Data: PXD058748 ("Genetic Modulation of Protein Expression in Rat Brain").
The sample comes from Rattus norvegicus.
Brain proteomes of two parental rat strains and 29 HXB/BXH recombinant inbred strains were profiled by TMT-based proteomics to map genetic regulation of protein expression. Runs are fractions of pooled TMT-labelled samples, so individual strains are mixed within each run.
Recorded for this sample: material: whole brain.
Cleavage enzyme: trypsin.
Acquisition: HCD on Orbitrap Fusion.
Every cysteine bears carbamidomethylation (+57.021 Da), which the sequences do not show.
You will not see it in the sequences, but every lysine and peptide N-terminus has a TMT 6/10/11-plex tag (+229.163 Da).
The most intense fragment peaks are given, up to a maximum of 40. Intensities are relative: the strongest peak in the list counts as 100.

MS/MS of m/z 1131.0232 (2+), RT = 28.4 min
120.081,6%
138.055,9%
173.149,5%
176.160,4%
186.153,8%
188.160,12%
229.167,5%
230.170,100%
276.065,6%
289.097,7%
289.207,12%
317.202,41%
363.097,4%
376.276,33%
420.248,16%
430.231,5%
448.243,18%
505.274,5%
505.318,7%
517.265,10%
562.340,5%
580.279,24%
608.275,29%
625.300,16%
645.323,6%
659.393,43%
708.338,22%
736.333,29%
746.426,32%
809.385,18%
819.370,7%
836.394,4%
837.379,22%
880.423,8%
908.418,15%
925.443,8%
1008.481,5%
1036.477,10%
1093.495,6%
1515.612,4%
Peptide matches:
1. SMCQTAQGFCDSPGEK | 99%
PTMs: only the fixed ones | Molecular formula: C87[13C]8H151N23[15N]2O32S3 | Theoretical neutral mass: 2260.0328 Da | Matched intensity: 85% | From protein: Vacuolar protein sorting-associated protein 51 homolog (Vps51, A6HZC7) | Position in protein: 500-515 | Species: Rattus norvegicus
Fragment ions: {"120.081": "imm F", "230.170": "tag ion", "276.065": "CD internal", "289.097": "CQ internal", "289.207": "a1", "317.202": "b1", "363.097": "CDS internal", "376.276": "y1", "420.248": "a2", "430.231": "b2-H2O", "448.243": "b2", "505.318": "y2", "562.340": "y3", "580.279": "a3", "608.275": "b3", "659.393": "y4", "708.338": "a4", "736.333": "b4", "746.426": "y5", "809.385": "a5", "819.370": "b5-H2O", "837.379": "b5", "880.423": "a6", "908.418": "b6", "1008.481": "a7", "1036.477": "b7", "1093.495": "b8", "1515.612": "b11"}